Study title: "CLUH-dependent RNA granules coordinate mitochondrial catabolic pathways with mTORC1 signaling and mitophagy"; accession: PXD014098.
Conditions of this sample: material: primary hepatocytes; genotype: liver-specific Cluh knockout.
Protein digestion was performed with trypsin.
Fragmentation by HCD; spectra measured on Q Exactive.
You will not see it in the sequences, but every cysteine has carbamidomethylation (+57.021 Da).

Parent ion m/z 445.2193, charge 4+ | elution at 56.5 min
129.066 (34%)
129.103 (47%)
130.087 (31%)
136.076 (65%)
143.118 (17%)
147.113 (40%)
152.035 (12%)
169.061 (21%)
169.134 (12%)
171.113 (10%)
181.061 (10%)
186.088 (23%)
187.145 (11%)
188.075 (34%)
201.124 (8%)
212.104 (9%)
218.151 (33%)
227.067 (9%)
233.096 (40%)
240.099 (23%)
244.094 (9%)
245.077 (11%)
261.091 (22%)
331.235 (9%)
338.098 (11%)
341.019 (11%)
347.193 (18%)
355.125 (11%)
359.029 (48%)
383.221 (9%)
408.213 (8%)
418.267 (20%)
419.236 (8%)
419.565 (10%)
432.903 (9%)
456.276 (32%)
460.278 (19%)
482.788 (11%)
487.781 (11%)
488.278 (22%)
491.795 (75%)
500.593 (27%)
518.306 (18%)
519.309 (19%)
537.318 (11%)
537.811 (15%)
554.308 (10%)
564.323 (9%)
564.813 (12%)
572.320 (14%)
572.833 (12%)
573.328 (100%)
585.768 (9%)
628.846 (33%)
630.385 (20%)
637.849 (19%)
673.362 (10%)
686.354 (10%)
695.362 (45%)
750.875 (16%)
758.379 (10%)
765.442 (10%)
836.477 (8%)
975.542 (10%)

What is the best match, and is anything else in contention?
MEQDEYALRSHSLAK
Confidence: 99%

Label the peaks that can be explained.
ion	m/z
y1-18	129.103
y1-17	130.087
immonium Y	136.076
y1	147.113
y2-17	201.124
y2	218.151
internal DE-18	227.067
a2	233.096
internal QD	244.094
internal DE	245.077
b2	261.091
y3	331.235
y4	418.267
y8(2+)	456.276
y9-18(2+)	482.788
y9(2+)	491.795
y5-18	537.318
y10-18(2+)	564.323
y10-17(2+)	564.813
y10(2+)	573.328
y11-18(2+)	628.846
y11(2+)	637.849
y12-18(2+)	686.354
y12(2+)	695.362
y13-17(2+)	750.875

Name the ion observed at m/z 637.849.
The ion y11(2+) gives the peak at m/z 637.849; it corresponds to the last 11 residues (EYALRSHSLAK), charge 2+.

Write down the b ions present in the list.
b2.

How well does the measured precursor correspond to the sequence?
The expected m/z is 445.2189, making the error +0.9 ppm.

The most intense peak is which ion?
The peak at m/z 573.328 comes from y10(2+), that is, the last 10 residues (YALRSHSLAK), charge 2+.